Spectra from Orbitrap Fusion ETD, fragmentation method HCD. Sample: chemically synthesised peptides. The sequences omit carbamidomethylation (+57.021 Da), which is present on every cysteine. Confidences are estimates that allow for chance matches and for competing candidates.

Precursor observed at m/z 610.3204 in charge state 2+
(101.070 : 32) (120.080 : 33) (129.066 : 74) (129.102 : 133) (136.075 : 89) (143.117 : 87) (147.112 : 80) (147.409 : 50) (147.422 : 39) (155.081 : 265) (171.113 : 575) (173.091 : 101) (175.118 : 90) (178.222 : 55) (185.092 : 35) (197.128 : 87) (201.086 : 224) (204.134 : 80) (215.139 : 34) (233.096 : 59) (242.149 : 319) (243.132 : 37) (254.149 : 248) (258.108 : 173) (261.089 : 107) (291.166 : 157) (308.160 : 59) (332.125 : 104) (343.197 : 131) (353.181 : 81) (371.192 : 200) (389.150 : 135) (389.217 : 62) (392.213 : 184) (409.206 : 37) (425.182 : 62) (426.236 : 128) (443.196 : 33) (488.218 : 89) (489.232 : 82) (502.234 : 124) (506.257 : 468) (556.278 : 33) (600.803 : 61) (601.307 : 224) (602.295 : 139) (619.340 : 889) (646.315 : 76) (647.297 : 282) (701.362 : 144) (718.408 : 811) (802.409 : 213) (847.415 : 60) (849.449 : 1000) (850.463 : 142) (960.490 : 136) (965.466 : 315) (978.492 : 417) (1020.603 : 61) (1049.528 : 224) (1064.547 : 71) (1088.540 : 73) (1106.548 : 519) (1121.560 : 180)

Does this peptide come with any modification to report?
Nope.

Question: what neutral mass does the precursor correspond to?
First m/z − 1.00728, then × 2: 1218.626 Da.

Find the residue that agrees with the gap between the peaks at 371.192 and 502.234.
Subtraction gives 131.042, which matches the residue mass of methionine (M) (131.040).

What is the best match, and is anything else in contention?
1. LGAEMVINTSGK 99%

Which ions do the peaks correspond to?
y1 (147.112) | y2 (204.134) | y3 (291.166) | y4 (392.213) | y5 (506.257) | y6 (619.340) | y7 (718.408) | y8 (849.449) | y9 (978.492) | y10 (1049.528) | y11 (1106.548) | b2 (171.113) | b3 (242.149) | b4 (371.192) | b5 (502.234) | b6 (601.307) | y1-18 (129.102) | y5-17 (489.232) | y9-18 (960.490) | y11-18 (1088.540) | b4-18 (353.181) | a2 (143.117) | a4 (343.197) | internal GA-28 (101.070) | internal GA (129.066) | internal AE-28 (173.091) | internal AE (201.086) | internal EM-28 (233.096) | internal GAE (258.108) | internal EM (261.089) | internal AEM (332.125) | internal GAEM (389.150) | y8 isotope (850.463)

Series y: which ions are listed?
y1, y2, y3, y4, y5, y6, y7, y8, y9, y10 and y11.

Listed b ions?
b2, b3, b4, b5 and b6.